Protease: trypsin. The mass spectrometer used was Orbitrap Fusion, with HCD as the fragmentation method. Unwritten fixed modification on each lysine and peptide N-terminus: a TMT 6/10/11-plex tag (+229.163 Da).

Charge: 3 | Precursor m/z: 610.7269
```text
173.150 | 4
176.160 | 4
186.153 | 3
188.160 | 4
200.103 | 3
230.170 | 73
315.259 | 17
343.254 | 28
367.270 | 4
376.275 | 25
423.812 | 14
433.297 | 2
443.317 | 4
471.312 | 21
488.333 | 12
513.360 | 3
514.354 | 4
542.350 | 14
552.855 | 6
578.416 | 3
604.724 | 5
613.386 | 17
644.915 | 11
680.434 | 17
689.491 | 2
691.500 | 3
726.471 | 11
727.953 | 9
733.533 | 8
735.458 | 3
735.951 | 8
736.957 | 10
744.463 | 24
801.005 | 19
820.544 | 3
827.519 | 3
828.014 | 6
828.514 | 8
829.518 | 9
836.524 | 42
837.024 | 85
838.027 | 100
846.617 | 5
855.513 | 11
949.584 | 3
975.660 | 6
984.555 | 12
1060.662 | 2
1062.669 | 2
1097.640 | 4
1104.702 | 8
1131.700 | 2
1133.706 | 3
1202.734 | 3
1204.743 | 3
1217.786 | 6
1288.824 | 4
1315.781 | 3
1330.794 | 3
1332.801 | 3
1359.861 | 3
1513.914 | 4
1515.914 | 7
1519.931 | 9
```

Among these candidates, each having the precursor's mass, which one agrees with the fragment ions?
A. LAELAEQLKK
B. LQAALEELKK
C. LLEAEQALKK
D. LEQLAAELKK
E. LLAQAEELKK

Candidate B, LQAALEELKK.

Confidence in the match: almost certain, 99%
Peak assignments: {"QA internal": 200.103, "tag ion": 230.170, "a1": 315.259, "b1": 343.254, "y2^2": 367.270, "y1": 376.275, "y3^2": 423.812, "a2": 443.317, "b2": 471.312, "y4^2": 488.333, "a3": 514.354, "b3": 542.350, "y5^2": 552.855, "parent-H2O^3": 604.724, "b4": 613.386, "y7^2": 644.915, "y8^2": 680.434, "b5": 726.471, "b9^2": 727.953, "y2": 733.533, "y9-H2O^2": 735.458, "y9-NH3^2": 735.951, "y9^2": 744.463, "a6": 827.519, "y3": 846.617, "b6": 855.513, "y4": 975.660, "b7": 984.555, "b8": 1097.640, "y5": 1104.702, "y6": 1217.786, "y7": 1288.824, "y8": 1359.861}